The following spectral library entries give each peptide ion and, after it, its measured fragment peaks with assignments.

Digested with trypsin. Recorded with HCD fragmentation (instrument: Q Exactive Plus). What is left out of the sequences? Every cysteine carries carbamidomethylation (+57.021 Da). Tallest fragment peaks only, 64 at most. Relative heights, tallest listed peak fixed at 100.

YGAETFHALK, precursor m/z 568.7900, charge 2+
84.04;5 = immonium E-H2O
84.08;17 = immonium K-NH3
86.10;51 = immonium L/I
97.66;2
101.07;7 = internal-GA-CO
102.05;8 = immonium E
110.07;13 = immonium H
115.09;3
119.05;3
120.08;8 = immonium F
129.07;7 = internal-GA
129.10;26 = y1-H2O
130.09;15 = y1-NH3
136.08;100 = immonium Y
147.11;24 = y1
148.08;4
157.13;3
159.08;2
173.09;5 = internal-AE-CO
173.13;4
175.12;7
180.10;11
185.16;12
193.10;12 = a2
197.13;2
199.18;3
201.09;5 = internal-AE
201.12;5
209.10;6 = internal-HA
213.09;3
213.16;6
221.09;38 = b2
244.17;11
258.11;2 = internal-GAE
260.20;6 = y2
292.13;9 = b3
322.19;2 = internal-HAL
331.23;7 = y3
356.17;3 = internal-FHA
386.18;4 = internal-TFH
414.22;4 = y7-H2O++
457.22;4 = internal-TFHA
458.75;3 = y8++
468.29;10 = y4
487.26;4 = y9++
540.36;3
586.26;5
615.37;6
643.28;4
657.29;4
714.32;8
716.41;14 = y6
770.38;2
788.43;3
827.42;6
845.44;9 = y7
846.46;3
860.45;3
874.46;4
875.46;10
916.49;7 = y8
924.43;3
955.50;3 = y9-H2O
973.51;18 = y9
Posterior probability: 99%